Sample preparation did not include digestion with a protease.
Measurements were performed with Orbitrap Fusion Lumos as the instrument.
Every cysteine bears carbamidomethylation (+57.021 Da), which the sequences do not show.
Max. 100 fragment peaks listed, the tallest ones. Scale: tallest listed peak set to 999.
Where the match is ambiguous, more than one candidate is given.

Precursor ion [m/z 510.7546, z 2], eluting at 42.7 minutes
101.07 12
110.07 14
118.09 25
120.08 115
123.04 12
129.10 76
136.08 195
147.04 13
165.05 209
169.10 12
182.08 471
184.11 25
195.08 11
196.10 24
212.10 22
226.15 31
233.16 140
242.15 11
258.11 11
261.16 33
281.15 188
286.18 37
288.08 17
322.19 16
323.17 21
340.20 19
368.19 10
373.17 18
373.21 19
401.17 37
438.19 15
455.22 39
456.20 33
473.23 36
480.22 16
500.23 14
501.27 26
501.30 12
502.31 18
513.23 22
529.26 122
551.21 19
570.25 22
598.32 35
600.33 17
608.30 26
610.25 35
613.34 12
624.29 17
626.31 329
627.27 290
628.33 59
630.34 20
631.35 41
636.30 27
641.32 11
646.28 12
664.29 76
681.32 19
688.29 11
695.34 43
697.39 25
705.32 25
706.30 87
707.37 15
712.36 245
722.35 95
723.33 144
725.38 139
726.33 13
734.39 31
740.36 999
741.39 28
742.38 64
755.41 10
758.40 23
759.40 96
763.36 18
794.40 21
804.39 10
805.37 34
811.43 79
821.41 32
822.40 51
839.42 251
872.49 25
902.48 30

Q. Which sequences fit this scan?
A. NPKDDGIVY
Match confidence: secure, 99%

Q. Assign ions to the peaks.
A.
imm Y: 136.08
y1: 182.08
a2: 184.11
b2-NH3: 195.08
b2: 212.10
int(PK): 226.15
y2: 281.15
int(DDG): 288.08
b3-H2O: 322.19
b3-NH3: 323.17
b3: 340.20
int(DDGI): 401.17
b4-NH3: 438.19
b4: 455.22
int(PKDDG): 513.23
b5: 570.25
b6-NH3: 610.25
int(PKDDGI): 626.31
b6: 627.27
a7: 712.36
b7-H2O: 722.35
b7-NH3: 723.33
b7: 740.36
a8: 811.43
b8-H2O: 821.41
b8-NH3: 822.40
b8: 839.42
Probably co-isolated: FLQEKSPAV (2+), giving y1 118.09, b2 261.16, y3 286.18, y4 373.21, y5 501.30, y6 630.34, y7 758.40